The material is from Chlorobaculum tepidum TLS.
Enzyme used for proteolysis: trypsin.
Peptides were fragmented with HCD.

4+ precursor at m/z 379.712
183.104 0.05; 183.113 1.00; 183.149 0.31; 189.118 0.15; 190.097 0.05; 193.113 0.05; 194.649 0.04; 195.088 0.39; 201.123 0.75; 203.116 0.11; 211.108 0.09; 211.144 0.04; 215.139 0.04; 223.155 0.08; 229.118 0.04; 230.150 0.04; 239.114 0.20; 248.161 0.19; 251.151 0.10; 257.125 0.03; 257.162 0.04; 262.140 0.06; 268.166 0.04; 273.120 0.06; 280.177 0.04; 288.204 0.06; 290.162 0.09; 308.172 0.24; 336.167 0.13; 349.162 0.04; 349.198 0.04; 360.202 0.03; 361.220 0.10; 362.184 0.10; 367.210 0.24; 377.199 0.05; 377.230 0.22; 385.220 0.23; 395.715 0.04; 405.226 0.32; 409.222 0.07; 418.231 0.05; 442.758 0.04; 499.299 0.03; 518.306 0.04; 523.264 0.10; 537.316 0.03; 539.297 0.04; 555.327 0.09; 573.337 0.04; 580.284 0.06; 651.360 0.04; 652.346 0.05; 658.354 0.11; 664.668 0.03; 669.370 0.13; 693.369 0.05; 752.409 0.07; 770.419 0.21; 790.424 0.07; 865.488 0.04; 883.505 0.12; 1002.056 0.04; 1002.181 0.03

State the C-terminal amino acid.
The residue is lysine (K).

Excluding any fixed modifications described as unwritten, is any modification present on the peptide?
Negative.

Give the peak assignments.
  193.11 y(3)(2+)
  201.12 a(2)
  211.11 b(2)-H2O
  229.12 b(2)
  230.15 y(2)-H2O
  248.16 y(2)
  268.17 internal-PIG
  273.12 internal-TNG
  308.17 internal-IGH
  367.21 y(3)-H2O
  377.20 y(7)-NH3(2+)
  385.22 y(3)
  405.23 internal-PIGH
  409.22 internal-GHIT
  537.32 y(5)-H2O
  539.30 y(10)(2+)
  555.33 y(5)
  651.36 y(6)-H2O
  652.35 y(6)-NH3
  669.37 y(6)
  752.41 y(7)-H2O
  770.42 y(7)
  865.49 y(8)-H2O
  883.51 y(8)

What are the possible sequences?
1. EVPIGHITNGIHTK (confidence 0.99)

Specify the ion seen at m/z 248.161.
The peak at m/z 248.161 is y(2): the last 2 residues (TK), charge 1+.

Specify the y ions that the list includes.
y2, y3, y5, y6, y7, y8 and y10.

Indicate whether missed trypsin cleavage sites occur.
None.